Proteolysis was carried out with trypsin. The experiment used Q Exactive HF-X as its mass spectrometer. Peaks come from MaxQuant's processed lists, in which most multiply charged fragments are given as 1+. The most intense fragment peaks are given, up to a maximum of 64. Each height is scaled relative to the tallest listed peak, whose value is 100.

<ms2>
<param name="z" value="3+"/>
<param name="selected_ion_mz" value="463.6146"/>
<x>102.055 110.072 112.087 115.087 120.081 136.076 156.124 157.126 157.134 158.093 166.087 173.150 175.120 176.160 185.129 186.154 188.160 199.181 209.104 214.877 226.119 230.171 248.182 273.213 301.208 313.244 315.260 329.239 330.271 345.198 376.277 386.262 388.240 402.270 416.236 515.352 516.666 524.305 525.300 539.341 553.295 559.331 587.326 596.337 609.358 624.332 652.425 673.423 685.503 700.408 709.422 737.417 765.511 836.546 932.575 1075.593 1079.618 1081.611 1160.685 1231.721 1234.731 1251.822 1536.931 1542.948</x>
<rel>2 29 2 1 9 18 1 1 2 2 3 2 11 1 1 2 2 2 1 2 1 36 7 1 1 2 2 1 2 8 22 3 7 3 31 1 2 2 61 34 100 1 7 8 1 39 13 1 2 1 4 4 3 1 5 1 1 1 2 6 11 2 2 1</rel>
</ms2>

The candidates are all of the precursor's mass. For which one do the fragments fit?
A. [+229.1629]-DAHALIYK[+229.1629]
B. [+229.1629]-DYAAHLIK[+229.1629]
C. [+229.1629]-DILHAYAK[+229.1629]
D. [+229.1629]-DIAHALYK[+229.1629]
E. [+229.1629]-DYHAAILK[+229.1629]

Best fit: A

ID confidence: almost certain
Fragment annotation: 110.072 imm. H, 136.076 imm. Y, 157.134 int. AL-CO, 185.129 int. AL, 209.104 int. AH, 230.171 cleaved tag, 345.198 b1, 376.277 y1, 388.240 a2, 416.236 b2, 525.300 a3, 539.341 y2, 553.295 b3, 596.337 a4, 624.332 b4, 652.425 y3, 709.422 a5, 737.417 b5, 765.511 y4, 836.546 y5